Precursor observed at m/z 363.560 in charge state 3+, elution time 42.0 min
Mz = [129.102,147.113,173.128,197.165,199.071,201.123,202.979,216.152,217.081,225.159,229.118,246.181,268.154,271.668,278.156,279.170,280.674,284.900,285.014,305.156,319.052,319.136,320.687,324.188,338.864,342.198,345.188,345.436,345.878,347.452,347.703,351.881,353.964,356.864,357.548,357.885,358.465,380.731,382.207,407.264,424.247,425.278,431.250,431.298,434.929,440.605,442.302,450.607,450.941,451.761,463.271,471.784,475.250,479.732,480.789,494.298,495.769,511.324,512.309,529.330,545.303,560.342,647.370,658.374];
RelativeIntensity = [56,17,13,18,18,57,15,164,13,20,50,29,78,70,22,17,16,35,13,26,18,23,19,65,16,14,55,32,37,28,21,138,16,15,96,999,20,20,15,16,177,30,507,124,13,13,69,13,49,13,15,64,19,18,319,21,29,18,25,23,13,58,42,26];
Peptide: KLSLSEGKVK (confident)
PTMs: none | Formula: C48H89N13O15 | Monoisotopic mass: 1087.6601 Da | Explained intensity: 62% | Backbone bonds with an ion: 8 of 9 | From protein: Cytokine-like nuclear factor N-PAC (GLYR1, Q49A26) | Residues: 128-137 | Protein's organism: Homo sapiens | Residues whose order the peaks leave open: G7-K8
Ions assigned: [(129.102, "y1-H2O"), (147.113, "y1"), (173.128, "int. LS-CO"), (199.071, "int. SE-H2O"), (201.123, "int. LS"), (216.152, "y4^2+"), (217.081, "int. SE"), (225.159, "b2-NH3"), (246.181, "y2"), (271.668, "y5-H2O^2+"), (280.674, "y5^2+"), (320.687, "b6-H2O^2+"), (324.188, "y6^2+"), (357.885, "precursor-NH3^3+"), (380.731, "y7^2+"), (424.247, "y8^2+"), (425.278, "b4-NH3"), (431.298, "y4"), (442.302, "b4"), (463.271, "b9-NH3^2+"), (471.784, "b9^2+"), (480.789, "y9^2+"), (511.324, "b5-H2O"), (512.309, "b5-NH3"), (529.330, "b5"), (560.342, "y5"), (647.370, "y6"), (658.374, "b6")]

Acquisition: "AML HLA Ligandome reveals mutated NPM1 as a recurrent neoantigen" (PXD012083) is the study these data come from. Species of origin: Homo sapiens. Experimental condition: material: peripheral blood mononuclear cells; clinical group: acute myeloid leukemia; extract: HLA-bound peptides (immunoprecipitation). Undigested sample; no protease applied. Precursor fragmentation: CID.